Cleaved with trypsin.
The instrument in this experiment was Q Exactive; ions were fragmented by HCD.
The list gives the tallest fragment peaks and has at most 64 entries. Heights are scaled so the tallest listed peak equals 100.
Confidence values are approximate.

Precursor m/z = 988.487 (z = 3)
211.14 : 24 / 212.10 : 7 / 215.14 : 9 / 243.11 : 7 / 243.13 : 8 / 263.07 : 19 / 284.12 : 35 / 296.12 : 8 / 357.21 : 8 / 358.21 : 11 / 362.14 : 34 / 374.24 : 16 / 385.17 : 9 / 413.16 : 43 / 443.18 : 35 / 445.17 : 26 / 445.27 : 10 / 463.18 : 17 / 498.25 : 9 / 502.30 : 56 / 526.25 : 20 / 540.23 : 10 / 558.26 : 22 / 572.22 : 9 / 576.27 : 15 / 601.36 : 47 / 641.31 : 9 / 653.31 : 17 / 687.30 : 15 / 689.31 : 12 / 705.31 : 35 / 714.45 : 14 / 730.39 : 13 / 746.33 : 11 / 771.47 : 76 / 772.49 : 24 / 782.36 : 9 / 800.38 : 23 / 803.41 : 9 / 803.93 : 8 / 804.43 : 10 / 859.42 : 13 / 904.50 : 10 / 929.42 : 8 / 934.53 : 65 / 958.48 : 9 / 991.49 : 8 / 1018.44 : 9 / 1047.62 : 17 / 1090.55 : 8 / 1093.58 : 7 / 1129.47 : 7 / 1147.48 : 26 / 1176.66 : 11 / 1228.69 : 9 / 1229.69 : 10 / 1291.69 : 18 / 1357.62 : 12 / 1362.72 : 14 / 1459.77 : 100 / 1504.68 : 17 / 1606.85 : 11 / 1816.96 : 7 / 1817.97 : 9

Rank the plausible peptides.
M[+15.9949]DVTIEPSEEPLFPADELYGIVGANLK, 99%

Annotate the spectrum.
internal PL at 211.14, internal TI at 215.14, internal GAN at 243.11, internal IE at 243.13, b2 at 263.07, internal PAD at 284.12, y3-NH3 at 357.21, internal PLF at 358.21, b3 at 362.14, y3 at 374.24, internal PADE at 413.16, internal EPSE at 443.18, b4-H2O at 445.17, y4 at 445.27, b4 at 463.18, y5 at 502.30, internal PADEL at 526.25, internal PSEEP at 540.23, b5-H2O at 558.26, b5 at 576.27, y6 at 601.36, b6-CH4SO at 641.31, internal PSEEPL at 653.31, b6-H2O at 687.30, internal PADELY at 689.31, b6 at 705.31, y7 at 714.45, y14²⁺ at 730.39, y8 at 771.47, y15²⁺ at 803.93, y15²⁺ M+1 at 804.43, y9 at 934.53, b9 at 1018.44, y10 at 1047.62, b10-H2O at 1129.47, b10 at 1147.48, y11 at 1176.66, y12 at 1291.69, b12 at 1357.62, y13 at 1362.72, y14 at 1459.77, b13 at 1504.68, y15 at 1606.85

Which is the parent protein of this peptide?
Methylcrotonoyl-CoA carboxylase beta chain, mitochondrial (Mccc2, Q3ULD5), residues 300 to 326.

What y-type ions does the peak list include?
y3, y4, y5, y6, y7, y8, y9, y10, y11, y12, y13, y14 and y15.

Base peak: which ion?
m/z 1459.77 is y14: the last 14 residues (PADELYGIVGANLK), charge 1+.